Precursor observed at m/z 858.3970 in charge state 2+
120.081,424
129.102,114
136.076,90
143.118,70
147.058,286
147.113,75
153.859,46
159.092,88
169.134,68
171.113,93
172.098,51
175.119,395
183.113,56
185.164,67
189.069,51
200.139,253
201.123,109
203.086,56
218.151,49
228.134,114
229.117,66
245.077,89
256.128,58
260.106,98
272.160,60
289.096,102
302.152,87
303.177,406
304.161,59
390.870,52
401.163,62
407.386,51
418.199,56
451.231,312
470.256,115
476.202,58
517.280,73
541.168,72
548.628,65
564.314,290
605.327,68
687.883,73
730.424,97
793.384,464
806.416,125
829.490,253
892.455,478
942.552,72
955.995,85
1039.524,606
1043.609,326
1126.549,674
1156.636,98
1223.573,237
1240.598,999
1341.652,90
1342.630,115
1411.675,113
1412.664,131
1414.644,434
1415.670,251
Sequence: [Carbamyl]-MGIMNSFVNDIFER
Confidence in the match: 0.99
PTMs: carbamylation on the N-terminus | Error: -0.7 ppm | Residues whose order the peaks leave open: M1-M4, N9-D10
Peak assignments:
mz,ion
120.081,imm. F
143.118,int GI-CO
147.058,a1
171.113,int GI
175.119,y1
201.123,int DI-CO
229.117,int DI
302.152,int GIM
304.161,y2
451.231,y3
476.202,b4
564.314,y4
793.384,y6
892.455,y7
1039.524,y8
1126.549,y9
1223.573,y10-NH3
1240.598,y10

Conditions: The biological material was derived from Homo sapiens. Experimental condition: run type: fraction series; strain: MHCC97H; material: cells; health: hepatocellular carcinoma; method: Q Exactive, data-dependent LC-MS/MS; fraction: fraction 12. The fragmentation method was HCD.